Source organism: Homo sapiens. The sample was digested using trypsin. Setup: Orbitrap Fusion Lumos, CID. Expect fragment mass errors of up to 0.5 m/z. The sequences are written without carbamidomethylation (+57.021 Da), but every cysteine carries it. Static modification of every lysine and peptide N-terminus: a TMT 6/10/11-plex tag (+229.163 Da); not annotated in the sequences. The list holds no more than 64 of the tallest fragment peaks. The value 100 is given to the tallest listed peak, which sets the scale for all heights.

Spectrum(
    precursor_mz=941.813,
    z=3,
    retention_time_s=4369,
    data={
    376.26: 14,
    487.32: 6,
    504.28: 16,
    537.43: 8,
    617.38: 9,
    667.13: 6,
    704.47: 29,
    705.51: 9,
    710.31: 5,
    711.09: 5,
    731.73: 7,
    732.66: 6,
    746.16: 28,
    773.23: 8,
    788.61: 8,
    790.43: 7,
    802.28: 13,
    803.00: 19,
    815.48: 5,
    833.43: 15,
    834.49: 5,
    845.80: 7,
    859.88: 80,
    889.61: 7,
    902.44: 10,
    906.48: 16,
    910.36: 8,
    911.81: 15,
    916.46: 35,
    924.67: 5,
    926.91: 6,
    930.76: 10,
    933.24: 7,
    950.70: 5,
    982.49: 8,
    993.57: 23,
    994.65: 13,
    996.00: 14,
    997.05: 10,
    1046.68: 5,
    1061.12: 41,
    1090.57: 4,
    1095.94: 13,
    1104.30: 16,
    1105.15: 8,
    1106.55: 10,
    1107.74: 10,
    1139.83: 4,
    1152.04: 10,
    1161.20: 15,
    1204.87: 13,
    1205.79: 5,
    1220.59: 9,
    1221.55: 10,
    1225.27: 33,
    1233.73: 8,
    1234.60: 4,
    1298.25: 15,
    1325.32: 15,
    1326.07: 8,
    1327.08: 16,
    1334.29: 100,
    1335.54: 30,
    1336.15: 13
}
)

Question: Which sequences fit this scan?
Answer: GEMSRPGEVCSALNLCESLQK - 0.99

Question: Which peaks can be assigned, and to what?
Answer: 376.26 (y1), 487.32 (y2-NH3), 504.28 (y2), 537.43 (b8^2), 617.38 (y3), 704.47 (y4), 705.51 (y4 isotope), 710.31 (b11^2), 746.16 (b12^2 or y11^2), 790.43 (b5), 802.28 (b13^2), 815.48 (y5-H2O), 833.43 (y5), 834.49 (y5 isotope), 859.88 (b14^2), 993.57 (y6), 994.65 (y6 isotope), 996.00 (b16^2), 1095.94 (y17^2 or b18-NH3^2), 1104.30 (b18^2), 1106.55 (y7), 1152.04 (b19-NH3^2 or b19-H2O^2), 1204.87 (y19^2), 1220.59 (y8)

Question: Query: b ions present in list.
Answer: b5, b8, b11, b13, b14, b16 and b18.

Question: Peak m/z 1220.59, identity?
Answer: The annotation at m/z 1220.59 is y8, which stands for the last 8 residues (NLCESLQK), charge 1+.